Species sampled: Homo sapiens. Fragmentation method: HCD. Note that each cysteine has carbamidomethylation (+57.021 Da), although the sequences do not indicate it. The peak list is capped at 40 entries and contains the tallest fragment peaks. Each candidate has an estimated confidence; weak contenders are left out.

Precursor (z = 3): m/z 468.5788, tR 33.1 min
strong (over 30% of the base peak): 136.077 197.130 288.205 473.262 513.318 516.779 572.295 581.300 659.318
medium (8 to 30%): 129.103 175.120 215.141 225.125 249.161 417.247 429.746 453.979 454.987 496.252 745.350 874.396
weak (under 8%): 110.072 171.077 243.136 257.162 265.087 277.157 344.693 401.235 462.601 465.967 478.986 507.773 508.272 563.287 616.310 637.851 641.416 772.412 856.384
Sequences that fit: {"ELESSGLRDEIR": "high"}
Modified residues: none | Formula: C57H98N18O23 | Error: +6.7 ppm | Explained intensity: 53% | Backbone bonds with an ion: 9 of 11 | Source protein: Protein kinase C-binding protein NELL1 (NELL1, Q92832) | Species: Homo sapiens | Residues whose order the peaks leave open: E1-L2, R8-D9
Marked peaks:
ion	m/z
y1	175.120
y2	288.205
y3	417.247
y5++	344.693
y6++	401.235
y7++	429.746
y8++	473.262
y9++	516.779
y10++	581.300
b2	243.136
y9-H2O++	507.773
y10-H2O++	572.295
b2-H2O	225.125
a2	215.141
y9-H2O++ M+1	508.272